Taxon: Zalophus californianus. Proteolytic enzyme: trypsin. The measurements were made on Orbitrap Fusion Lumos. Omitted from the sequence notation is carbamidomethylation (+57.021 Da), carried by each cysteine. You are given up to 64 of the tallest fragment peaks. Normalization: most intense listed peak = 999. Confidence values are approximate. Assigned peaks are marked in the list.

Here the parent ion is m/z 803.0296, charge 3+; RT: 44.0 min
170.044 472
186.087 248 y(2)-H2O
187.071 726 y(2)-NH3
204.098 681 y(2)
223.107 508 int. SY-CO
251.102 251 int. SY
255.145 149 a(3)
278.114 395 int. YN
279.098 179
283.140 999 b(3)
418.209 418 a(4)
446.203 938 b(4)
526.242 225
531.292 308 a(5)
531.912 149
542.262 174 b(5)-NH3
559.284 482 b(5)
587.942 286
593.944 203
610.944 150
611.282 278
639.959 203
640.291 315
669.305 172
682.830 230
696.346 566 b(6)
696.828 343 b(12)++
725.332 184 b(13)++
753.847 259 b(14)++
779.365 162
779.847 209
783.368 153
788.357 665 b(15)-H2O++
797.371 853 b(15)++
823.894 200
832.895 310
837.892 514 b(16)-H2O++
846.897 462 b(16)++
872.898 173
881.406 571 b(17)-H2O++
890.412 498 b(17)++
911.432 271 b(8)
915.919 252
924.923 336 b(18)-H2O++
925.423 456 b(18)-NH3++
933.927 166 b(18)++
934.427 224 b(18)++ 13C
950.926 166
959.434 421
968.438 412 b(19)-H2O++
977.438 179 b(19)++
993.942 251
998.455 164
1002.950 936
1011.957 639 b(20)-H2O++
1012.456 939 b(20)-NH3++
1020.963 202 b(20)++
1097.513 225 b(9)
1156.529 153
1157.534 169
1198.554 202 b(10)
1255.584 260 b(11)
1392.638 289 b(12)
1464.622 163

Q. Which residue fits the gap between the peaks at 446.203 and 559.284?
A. A gap of 113.081 fits leucine or isoleucine (L/I), residue mass 113.084.

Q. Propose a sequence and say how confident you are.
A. PGQYIHTNWTGHGGSVSSSSYNA
Confidence: 0.99
Alternative assignments: nothing close

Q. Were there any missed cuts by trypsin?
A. No, none.

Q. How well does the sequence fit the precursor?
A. m/z calculated: 803.0281. Resulting error: +1.9 ppm.